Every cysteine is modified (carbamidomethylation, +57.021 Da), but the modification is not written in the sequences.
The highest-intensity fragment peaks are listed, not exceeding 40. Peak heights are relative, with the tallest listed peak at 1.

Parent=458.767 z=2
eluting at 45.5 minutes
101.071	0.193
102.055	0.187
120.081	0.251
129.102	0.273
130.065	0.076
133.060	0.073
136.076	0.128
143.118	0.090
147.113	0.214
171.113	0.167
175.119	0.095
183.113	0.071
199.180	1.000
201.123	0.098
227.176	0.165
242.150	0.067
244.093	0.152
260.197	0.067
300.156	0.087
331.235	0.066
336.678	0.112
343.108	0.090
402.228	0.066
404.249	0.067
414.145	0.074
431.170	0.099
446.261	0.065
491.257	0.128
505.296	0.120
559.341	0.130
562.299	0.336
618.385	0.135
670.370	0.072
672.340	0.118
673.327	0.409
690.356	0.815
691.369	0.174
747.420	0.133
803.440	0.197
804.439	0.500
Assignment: LIQACALK - very strong
Mods: only the fixed ones
Elemental formula: C40H73N11O11S
Monoisotopic mass: 915.5212 Da
Intensity explained: 56%
Bond coverage: 7 of 7
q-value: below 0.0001
Protein match: Leucine-rich PPR motif-containing protein, mitochondrial (Lrpprc, G3GV47)
Taxon: Cricetulus griseus
Fragment annotation: Imm-Q (101.071), y1-H2O+ (129.102), y1+ (147.113), a2+ (199.180), b2+ (227.176), internal-IQ (242.150), y2+ (260.197), y3+ (331.235), y7++ (402.228), internal-QACA (431.170), y4+ (491.257), y5+ (562.299), y6-NH3+ (673.327), y6+ (690.356), y7+ (803.440)

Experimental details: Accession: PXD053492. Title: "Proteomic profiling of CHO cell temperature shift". organism=Cricetulus griseus. Experimental condition: strain: CHO-K1 (monoclonal antibody producing); material: cells; medium: SFM-II; treatment: 37 °C (no shift). Digest: trypsin. The peptide ions were fragmented by HCD; the mass spectrometer was Orbitrap Eclipse.